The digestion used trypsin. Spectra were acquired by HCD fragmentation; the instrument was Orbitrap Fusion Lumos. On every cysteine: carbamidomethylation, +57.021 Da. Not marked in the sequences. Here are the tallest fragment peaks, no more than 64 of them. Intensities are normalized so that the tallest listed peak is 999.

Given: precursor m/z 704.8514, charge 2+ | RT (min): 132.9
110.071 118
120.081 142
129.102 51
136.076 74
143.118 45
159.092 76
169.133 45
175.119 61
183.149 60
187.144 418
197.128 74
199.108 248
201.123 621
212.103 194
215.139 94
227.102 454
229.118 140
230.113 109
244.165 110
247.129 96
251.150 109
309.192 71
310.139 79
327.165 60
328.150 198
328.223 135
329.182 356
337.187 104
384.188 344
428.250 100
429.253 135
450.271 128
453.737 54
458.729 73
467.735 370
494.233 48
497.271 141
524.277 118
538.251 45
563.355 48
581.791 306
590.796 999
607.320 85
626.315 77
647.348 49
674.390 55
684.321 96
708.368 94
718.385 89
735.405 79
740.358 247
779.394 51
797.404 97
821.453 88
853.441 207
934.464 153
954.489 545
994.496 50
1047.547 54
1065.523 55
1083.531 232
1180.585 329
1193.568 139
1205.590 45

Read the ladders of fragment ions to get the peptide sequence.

From precursor m/z 704.8514 and charge 2+, the neutral mass comes to 1407.688 Da.

y ions: C-terminus first, starting mass water plus a proton (19.018):
y2 247.129: +228.111 = a gap (could be D + L/I, or E + V, or M + P, in either order)
y3 384.188: +137.059 = H
y4 497.271: +113.083 = L/I
y5 626.315: +129.044 = E
y6 740.358: +114.043 = N
y7 853.441: +113.083 = L/I
y8 954.489: +101.048 = T
y9 1083.531: +129.042 = E
y10 1180.585: +97.054 = P
What is left from the last y ion to MH+: 228.11 = a gap (could be D + L/I, or E + V, or M + P, in either order)

That gives <gap 228.11>PETLNELH<gap 228.111>; these steps do not settle the rest. Any L could be I.

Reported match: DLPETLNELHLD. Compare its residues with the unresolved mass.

228.11 Da is DL, whose residues add up to 228.111.
228.111 Da is LD, whose residues add up to 228.111.
Total: 1407.688 Da calculated, 1407.688 Da from the precursor.

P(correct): 99%
Ions assigned: Imm-H 110.071, TL-CO internal 187.144, TL-H2O internal 197.128, PE-CO internal 199.108, a2 201.123, TL internal 215.139, PE internal 227.102, b2 229.118, y2 247.129, LH internal 251.150, PET-H2O internal 310.139, PET internal 328.150, TLN internal 329.182, y3 384.188, NELH internal 494.233, y4 497.271, b5-H2O 538.251, b10++ 581.791, y10++ 590.796, y5 626.315, PETLNE internal 684.321, y6 740.358, y7 853.441, y8 954.489, y9-H2O 1065.523, y9 1083.531, y10 1180.585